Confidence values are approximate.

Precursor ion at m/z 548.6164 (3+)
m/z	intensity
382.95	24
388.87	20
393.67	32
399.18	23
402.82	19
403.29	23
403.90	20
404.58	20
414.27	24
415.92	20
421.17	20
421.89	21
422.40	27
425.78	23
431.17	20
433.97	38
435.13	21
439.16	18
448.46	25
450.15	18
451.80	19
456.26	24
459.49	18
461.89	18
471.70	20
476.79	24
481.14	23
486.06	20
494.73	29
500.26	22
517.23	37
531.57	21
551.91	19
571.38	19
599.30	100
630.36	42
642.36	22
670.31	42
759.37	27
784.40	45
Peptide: RIEAEANTELNQQK
Est. probability: 99%
Elemental formula: C67H114N22O26
Precursor mass error: -0.1 ppm
Explained intensity: 37%
Bond coverage: 8 of 13
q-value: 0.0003
Source protein: Co-chaperone DjlA N-terminal domain-containing protein (Tery_1040, Q117B2)
Position in protein: 131-144
Taxon: Trichodesmium erythraeum
Order taken from the database: R1-E3, A4-E5, Q12-K14
Peak labels: 403.29 y3; 517.23 y4; 630.36 y5; 759.37 y6; 399.18 b3; 599.30 b5; 670.31 b6; 784.40 b7; 500.26 y4-NH3; 642.36 a6

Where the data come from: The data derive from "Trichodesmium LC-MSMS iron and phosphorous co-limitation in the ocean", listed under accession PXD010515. The origin of the sample is Trichodesmium erythraeum IMS101. Proteins extracted, embedded in polyacrylamide tube gel, reduced, alkylated, trypsin digested, peptides extracted; label-free LC-MS/MS on Orbitrap Fusion. Sample details: strain: IMS101. Protease for the digest: trypsin. Recorded on Orbitrap Fusion. Fragments were measured at unit resolution, so match them within 0.5 m/z.